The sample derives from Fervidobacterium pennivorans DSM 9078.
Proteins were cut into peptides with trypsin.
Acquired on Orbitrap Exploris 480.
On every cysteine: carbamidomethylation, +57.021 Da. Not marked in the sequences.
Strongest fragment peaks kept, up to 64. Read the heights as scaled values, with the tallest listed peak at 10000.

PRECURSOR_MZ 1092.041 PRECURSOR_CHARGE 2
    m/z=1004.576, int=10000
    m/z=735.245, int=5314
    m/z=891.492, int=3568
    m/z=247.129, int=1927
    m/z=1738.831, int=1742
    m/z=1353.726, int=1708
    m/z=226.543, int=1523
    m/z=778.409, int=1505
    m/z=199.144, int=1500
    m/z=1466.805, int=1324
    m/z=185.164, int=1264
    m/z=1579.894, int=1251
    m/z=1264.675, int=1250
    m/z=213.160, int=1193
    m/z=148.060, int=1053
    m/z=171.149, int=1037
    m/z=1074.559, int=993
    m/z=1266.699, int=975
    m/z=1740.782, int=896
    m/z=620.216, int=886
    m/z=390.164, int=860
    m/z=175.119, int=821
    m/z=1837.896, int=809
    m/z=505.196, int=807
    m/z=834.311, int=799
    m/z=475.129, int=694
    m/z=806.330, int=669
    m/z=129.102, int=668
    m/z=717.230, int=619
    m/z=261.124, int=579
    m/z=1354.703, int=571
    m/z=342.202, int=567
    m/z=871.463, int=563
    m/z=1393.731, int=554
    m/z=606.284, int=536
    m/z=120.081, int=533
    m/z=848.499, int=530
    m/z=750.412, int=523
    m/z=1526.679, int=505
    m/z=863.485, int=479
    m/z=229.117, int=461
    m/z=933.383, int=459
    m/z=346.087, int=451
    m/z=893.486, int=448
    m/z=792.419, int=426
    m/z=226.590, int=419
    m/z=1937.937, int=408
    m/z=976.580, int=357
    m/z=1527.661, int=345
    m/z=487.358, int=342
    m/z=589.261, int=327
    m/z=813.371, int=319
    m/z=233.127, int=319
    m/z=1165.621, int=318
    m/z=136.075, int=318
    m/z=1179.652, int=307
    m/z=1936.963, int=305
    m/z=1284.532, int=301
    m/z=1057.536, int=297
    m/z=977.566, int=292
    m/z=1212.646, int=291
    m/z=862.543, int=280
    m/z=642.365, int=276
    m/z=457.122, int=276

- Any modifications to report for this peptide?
  None.

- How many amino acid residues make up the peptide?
  Its length is 19 residues.

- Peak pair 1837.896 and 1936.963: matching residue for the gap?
  The gap equals 99.067 and corresponds to valine (V), which has a residue mass of 99.068.

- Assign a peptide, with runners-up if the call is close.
  IVELADHILPYEDDDVVVE
Match probability: 99%
Close rivals: none

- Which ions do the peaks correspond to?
  136.075 [Imm-Y], 148.060 [y1], 171.149 [int. VV-CO], 185.164 [a2], 199.144 [int. VV], 213.160 [b2], 229.117 [y2-H2O], 233.127 [int. PY-CO], 247.129 [y2], 261.124 [int. PY], 342.202 [b3], 346.087 [int. DDD], 390.164 [int. PYE], 475.129 [int. EDDD], 505.196 [int. PYED], 620.216 [int. PYEDD], 735.245 [int. PYEDDD], 750.412 [a7], 778.409 [b7], 891.492 [b8], 976.580 [a9], 1004.576 [b9], 1393.731 [b12], 1837.896 [b16], 1936.963 [b17]

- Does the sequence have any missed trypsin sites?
  No.

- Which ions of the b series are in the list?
  b2, b3, b7, b8, b9, b12, b16 and b17.